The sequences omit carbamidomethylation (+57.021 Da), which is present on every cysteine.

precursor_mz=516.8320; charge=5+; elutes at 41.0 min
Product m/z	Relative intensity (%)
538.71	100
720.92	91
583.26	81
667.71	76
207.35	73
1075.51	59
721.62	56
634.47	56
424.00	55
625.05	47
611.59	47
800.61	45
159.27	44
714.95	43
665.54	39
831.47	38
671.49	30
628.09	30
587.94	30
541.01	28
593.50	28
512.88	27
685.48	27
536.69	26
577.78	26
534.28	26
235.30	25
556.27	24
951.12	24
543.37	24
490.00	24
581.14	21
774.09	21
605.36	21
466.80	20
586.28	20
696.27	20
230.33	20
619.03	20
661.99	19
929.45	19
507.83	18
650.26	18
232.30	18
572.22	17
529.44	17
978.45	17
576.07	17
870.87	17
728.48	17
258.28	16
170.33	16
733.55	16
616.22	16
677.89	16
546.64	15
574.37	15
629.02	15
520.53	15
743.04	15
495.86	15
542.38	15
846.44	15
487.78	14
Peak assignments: 556.27 y5+, 671.49 y6+, 831.47 y7+, 978.45 y8+, 490.00 y8++, 1075.51 y9+, 774.09 y13++, 870.87 y15++, 951.12 y16++, 634.47 y16+++, 667.71 y17+++, 720.92 y18+++, 235.30 b2+, 625.05 b10++, 258.28 y2-NH3+, 581.14 b4+ or y15+++, 159.27 Imm-W
First choice: YAWCVCGHSQKQPFCDGSHKK, 99%
Mods: only the fixed ones
Molecular formula: C111H162N34O32S3
Theoretical neutral mass: 2579.1257 Da
Error: -0.8 ppm
Matched intensity: 33%
Bonds covered: 12 of 20
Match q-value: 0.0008
Organism: Pogona vitticeps
Observed mass: 2579.124 Da
Residues whose order the peaks leave open: Y1-A2, G7-H8, S9-Q10, K11-Q12, G17-K21

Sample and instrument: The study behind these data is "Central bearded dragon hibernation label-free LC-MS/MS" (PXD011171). The material is from Pogona vitticeps. The peptides come from proteins digested with trypsin. The spectra were recorded on Orbitrap Fusion Lumos. Low-resolution MS/MS; allow 0.5 m/z on fragment masses.